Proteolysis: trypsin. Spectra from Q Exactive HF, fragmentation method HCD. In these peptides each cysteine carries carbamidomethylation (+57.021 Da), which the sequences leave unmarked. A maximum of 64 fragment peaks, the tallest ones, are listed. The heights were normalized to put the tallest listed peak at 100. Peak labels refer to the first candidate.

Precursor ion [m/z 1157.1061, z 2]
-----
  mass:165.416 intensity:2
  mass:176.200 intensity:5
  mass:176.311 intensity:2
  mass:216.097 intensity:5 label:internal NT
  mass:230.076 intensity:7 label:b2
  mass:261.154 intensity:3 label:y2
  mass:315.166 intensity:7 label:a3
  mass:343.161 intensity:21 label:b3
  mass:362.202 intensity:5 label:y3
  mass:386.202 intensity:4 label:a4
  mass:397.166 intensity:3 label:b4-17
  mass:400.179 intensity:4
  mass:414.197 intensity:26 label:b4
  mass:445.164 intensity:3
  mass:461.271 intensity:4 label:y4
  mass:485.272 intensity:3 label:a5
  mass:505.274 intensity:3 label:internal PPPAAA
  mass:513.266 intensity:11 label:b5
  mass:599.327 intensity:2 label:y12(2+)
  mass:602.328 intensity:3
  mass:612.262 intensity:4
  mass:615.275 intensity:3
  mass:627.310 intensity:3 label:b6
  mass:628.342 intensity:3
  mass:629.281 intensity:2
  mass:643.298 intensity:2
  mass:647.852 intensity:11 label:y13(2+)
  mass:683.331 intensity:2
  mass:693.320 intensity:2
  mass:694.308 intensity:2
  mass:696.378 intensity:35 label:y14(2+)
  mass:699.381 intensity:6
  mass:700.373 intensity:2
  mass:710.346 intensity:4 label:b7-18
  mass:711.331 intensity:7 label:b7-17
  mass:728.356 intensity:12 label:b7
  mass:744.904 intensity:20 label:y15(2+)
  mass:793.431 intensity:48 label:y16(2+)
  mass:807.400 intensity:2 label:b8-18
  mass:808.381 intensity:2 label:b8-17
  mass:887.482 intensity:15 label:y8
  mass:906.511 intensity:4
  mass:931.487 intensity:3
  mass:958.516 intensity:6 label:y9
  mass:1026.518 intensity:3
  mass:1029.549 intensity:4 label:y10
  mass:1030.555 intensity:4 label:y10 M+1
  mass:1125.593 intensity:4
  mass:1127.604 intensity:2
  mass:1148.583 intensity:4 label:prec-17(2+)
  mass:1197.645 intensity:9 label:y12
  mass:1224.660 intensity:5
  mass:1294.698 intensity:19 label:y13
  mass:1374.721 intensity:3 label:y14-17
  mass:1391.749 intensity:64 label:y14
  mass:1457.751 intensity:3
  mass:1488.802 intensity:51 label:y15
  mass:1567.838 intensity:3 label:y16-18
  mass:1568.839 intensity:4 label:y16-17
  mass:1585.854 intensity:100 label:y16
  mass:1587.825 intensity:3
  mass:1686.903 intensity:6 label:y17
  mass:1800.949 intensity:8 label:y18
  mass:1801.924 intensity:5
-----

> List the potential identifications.
NDIAVNTPPPPPAAAPTEVVTNK [0.99]

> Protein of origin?
Putative TonB protein (PBR_1105, D8E015), residues 160 to 182.

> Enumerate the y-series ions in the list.
y2, y3, y4, y8, y9, y10, y12, y13, y14, y15, y16, y17 and y18.

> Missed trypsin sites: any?
Missed cleavages: none.